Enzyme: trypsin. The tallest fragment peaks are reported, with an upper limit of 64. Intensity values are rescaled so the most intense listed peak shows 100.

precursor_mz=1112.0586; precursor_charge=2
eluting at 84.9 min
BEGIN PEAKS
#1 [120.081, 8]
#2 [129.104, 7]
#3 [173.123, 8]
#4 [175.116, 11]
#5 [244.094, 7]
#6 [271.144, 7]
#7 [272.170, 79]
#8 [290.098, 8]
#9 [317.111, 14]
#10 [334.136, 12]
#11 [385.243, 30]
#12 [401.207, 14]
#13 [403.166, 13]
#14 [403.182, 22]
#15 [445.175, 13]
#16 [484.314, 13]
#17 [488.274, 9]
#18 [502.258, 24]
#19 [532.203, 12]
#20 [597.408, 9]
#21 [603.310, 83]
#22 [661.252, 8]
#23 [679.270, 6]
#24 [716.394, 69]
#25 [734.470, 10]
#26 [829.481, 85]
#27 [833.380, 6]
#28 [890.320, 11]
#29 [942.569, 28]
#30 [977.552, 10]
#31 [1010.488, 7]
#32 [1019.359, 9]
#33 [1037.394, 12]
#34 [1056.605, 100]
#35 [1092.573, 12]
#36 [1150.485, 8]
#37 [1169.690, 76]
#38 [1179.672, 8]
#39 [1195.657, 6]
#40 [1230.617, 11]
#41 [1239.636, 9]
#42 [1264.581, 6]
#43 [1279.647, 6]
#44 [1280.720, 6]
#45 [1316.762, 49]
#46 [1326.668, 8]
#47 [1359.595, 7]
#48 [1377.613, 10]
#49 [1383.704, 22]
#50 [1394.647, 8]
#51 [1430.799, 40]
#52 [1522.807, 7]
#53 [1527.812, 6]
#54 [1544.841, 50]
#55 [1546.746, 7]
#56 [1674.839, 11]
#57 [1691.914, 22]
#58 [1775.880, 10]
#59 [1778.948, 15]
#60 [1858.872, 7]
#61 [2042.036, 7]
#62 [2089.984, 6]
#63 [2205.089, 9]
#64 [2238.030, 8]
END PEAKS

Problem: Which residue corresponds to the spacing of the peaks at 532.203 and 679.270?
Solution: Here the gap is 147.067, a match for phenylalanine (F) with its residue mass of 147.068.

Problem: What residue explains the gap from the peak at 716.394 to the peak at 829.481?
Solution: Peak-to-peak difference 113.087; matches leucine or isoleucine (L/I), residue mass 113.084.

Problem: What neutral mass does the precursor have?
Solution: 2222.103 Da, where the mass equals 2 times (m/z − 1.00728).

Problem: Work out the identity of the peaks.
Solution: 120.081 [immonium F], 175.116 [y1], 244.094 [int. DQ], 272.170 [y2], 317.111 [b3], 401.207 [y3], 445.175 [b4], 502.258 [y4], 532.203 [b5], 603.310 [y5], 661.252 [b6-H2O], 679.270 [b6], 716.394 [y6], 829.481 [y7], 890.320 [b8-NH3], 942.569 [y8], 1037.394 [b9-NH3], 1056.605 [y9], 1150.485 [b10-NH3], 1169.690 [y10], 1316.762 [y11], 1377.613 [b12-NH3], 1394.647 [b12], 1430.799 [y12], 1527.812 [y13-NH3], 1544.841 [y13], 1691.914 [y14], 1778.948 [y15]

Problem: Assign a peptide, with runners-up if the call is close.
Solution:
1. SNDQSFNNFINILLTTEPR | near certain